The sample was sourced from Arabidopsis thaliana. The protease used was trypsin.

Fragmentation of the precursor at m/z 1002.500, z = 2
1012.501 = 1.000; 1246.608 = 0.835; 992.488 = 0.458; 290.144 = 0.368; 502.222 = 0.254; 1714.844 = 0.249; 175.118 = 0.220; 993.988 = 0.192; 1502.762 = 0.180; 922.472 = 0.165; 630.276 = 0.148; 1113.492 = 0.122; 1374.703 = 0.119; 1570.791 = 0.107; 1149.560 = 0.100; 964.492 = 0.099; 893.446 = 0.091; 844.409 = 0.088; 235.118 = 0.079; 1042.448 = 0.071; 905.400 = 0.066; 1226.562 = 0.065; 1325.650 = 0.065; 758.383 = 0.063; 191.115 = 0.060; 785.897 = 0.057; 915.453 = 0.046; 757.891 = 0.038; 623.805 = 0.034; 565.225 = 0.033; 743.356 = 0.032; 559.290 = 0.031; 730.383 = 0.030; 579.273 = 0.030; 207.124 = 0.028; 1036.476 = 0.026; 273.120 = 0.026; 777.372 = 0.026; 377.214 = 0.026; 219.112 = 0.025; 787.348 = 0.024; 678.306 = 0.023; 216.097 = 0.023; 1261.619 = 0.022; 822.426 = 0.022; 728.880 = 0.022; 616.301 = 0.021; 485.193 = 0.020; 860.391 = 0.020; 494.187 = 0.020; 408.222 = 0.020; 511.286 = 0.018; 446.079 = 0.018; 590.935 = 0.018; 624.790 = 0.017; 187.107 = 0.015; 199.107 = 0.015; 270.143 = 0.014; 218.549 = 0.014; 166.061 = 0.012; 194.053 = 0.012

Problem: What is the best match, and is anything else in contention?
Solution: AFSQGGPLPHPATIQPDDR - very high

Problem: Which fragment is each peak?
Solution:
| m/z | ion |
|---|---|
| 1012.501 | y9 |
| 1246.608 | y11 |
| 992.488 | b10 |
| 290.144 | y2 |
| 502.222 | y4 |
| 1714.844 | b17 |
| 175.118 | y1 |
| 993.988 | parent-NH3++ |
| 1502.762 | b15 |
| 630.276 | y5 |
| 1374.703 | b14 |
| 1570.791 | y15 |
| 1149.560 | y10 |
| 964.492 | a10 |
| 893.446 | y17++ |
| 844.409 | y7 |
| 235.118 | internal PH |
| 758.383 | b8 |
| 191.115 | a2 |
| 785.897 | y15++ |
| 915.453 | y8 |
| 623.805 | y11++ |
| 743.356 | y6 |
| 730.383 | a8 |
| 207.124 | internal PH-CO |
| 273.120 | y2-NH3 |
| 777.372 | y15-NH3++ |
| 219.112 | b2 |
| 216.097 | internal SQ |
| 1261.619 | b13 |
| 728.880 | y13++ |
| 485.193 | y4-NH3 |
| 511.286 | internal PATIQ |
| 270.143 | internal PAT |